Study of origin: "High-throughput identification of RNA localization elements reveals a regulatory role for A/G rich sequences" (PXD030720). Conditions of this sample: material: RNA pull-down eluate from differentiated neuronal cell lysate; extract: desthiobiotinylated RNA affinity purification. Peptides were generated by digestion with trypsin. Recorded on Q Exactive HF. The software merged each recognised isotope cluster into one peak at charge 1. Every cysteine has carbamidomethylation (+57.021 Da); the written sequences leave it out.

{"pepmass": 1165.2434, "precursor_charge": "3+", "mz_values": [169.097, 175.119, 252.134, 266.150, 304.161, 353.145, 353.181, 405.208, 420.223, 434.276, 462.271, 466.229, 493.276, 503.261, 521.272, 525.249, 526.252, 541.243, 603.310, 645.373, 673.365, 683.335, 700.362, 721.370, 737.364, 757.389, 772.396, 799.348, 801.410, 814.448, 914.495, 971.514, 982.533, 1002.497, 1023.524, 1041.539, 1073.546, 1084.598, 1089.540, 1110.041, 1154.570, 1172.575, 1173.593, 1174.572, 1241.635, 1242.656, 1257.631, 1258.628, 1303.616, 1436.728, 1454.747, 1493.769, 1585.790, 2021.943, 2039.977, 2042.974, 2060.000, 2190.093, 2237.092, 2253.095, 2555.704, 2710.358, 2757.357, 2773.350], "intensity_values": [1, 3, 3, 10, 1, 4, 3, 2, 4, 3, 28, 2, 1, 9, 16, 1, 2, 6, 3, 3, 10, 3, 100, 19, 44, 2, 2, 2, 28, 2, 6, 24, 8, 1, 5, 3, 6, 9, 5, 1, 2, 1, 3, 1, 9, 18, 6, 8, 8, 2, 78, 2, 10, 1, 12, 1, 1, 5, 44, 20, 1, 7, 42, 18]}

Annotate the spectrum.
mz,ion
175.119,y(1)
304.161,y(2)
405.208,y(3)
603.310,y(5)
700.362,y(6)
801.410,y(7)
914.495,y(8)
971.514,y(9)
1084.598,y(10)
1454.747,y(14)
1585.790,y(15)
2042.974,y(20)
2237.092,y(22)
1154.570,y(23)(2+)
2757.357,y(28)
1073.546,y(33)(3+)
541.243,b(6)
737.364,b(8)
1089.540,b(12)
1257.631,b(14)
2039.977,b(22)
683.335,y(6)-NH3
1436.728,y(14)-H2O
1110.041,y(22)-H2O(2+)
673.365,b(8)-CH4SO
169.097,internal PA
252.134,internal PPG
266.150,internal PPA
353.181,internal PPGT
420.223,internal PAPPG
462.271,internal PPAPV
521.272,internal PPGTPA
526.252,internal PPTTE
1258.628,b(14)+i

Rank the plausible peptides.
GAM(+15.99)PPAPVPPGTPAPPGPATMMPDGTLGLTPPTTER (probable, 95%)